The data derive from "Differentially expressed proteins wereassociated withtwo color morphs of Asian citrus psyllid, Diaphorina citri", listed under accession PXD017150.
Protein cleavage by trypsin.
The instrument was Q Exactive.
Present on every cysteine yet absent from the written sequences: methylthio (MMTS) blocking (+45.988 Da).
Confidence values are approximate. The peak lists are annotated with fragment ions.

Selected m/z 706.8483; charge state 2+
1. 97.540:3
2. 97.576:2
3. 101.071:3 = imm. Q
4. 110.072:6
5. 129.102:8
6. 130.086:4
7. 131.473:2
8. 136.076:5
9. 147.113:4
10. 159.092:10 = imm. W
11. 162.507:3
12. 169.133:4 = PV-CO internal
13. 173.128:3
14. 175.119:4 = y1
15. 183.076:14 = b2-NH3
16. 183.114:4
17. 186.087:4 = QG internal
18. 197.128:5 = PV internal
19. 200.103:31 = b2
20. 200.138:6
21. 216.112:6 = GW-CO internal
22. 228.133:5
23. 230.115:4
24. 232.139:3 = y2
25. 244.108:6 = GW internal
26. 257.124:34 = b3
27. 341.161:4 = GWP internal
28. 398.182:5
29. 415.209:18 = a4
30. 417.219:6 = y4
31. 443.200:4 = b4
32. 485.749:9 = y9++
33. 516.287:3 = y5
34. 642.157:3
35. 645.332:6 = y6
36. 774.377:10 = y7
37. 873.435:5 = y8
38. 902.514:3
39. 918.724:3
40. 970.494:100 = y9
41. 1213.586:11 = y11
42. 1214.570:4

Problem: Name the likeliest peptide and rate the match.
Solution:
1. AQGWPVEEVGQGR, high, 99%

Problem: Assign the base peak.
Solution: m/z 970.494 corresponds to y9, i.e. the last 9 residues (PVEEVGQGR), charge 1+.

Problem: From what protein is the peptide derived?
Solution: Glyoxalase domain-containing protein 4 (LOC103508248, A0A1S4EAF3), residues 59 to 71.

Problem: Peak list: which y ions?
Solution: y1, y2, y4, y5, y6, y7, y8, y9 and y11.

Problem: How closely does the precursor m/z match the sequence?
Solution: Calculated m/z: 706.8495; error: -1.7 ppm.